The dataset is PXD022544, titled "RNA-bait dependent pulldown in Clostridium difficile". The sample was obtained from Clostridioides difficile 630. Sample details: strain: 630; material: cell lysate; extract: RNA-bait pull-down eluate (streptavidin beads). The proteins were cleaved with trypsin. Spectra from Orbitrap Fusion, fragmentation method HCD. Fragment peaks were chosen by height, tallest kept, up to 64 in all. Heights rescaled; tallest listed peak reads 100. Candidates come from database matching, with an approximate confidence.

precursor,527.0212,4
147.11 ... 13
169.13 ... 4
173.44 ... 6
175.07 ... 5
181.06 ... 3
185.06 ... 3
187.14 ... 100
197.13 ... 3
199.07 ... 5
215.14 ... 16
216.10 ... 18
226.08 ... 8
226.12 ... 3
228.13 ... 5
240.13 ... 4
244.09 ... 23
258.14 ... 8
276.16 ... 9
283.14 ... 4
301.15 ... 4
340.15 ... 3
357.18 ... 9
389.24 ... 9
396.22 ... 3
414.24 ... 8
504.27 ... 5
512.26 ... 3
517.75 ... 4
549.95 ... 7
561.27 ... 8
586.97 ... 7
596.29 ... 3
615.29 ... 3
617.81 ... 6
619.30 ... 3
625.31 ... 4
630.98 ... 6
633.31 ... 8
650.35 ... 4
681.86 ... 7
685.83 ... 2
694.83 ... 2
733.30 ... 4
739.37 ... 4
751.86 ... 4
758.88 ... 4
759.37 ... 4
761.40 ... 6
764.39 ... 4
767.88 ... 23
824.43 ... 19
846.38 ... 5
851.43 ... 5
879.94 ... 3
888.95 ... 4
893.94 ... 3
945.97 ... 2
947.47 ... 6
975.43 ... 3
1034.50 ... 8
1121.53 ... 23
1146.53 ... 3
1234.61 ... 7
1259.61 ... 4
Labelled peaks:
y1 147.11
y2 276.16
y3 389.24
y4 504.27
y5 633.31
y6 761.40
y8 947.47
y9 1034.50
y9 2+ 517.75
y10 1121.53
y10 2+ 561.27
y11 1234.61
y11 2+ 617.81
y12 2+ 681.86
y13 2+ 739.37
y14 2+ 767.88
y14 3+ 512.26
y15 2+ 824.43
y15 3+ 549.95
y16 2+ 888.95
y17 2+ 945.97
y17 3+ 630.98
b2 215.14
y2-H2O 258.14
y14-H2O 2+ 758.88
y14-NH3 2+ 759.37
y16-H2O 2+ 879.94
b2-H2O 197.13
a2 187.14
int(SS) 175.07
int(NE-CO) 216.10
int(NE-H2O) 226.08
int(LN) 228.13
int(NE) 244.09
int(GDK) 301.15
int(LNE) 357.18
int(LGDK) 414.24
Candidate: TLNELGDKISSGEKEDIEK
Chance of being right: 99%
Theoretical neutral mass: 2104.0536 Da
Precursor error: +1.0 ppm
Explained intensity: 80%
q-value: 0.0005
Protein match: Chaperone protein DnaK (dnaK, Q182E8)
Organism: Clostridioides difficile
Measured neutral mass: 2104.056 Da